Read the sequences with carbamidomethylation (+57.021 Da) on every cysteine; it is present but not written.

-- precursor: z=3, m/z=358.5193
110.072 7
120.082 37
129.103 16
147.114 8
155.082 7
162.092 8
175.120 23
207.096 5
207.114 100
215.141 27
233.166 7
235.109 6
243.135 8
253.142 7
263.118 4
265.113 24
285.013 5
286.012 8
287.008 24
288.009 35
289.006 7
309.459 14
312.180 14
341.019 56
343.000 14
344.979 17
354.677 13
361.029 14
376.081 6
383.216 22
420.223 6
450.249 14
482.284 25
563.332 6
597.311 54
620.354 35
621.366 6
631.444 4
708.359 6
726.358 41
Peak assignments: 207.11 [a2], 597.31 [y5], 726.36 [y6], 120.08 [F immonium], 215.14 [IE-CO internal], 482.28 [y4], 175.12 [y1], 383.22 [y3], 312.18 [y2], 354.68 [y6-H2O++], 243.14 [IE internal], 110.07 [H immonium], 235.11 [b2], 420.22 [y7++]
Suggested sequence: SFIEDVAHR
Match confidence: 99%
Not ruled out: none
Modified residues: none
Molecular formula: C47H72N14O15
Mass error: +5.5 ppm
Explained intensity: 52%
Bonds covered: 7 of 8
From protein: tRNA N6-adenosine threonylcarbamoyltransferase (OSGEP, Q9NPF4)
Position in protein: 209-217
Taxon: Homo sapiens

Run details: Material from Homo sapiens was analysed. Ions fragmented via HCD.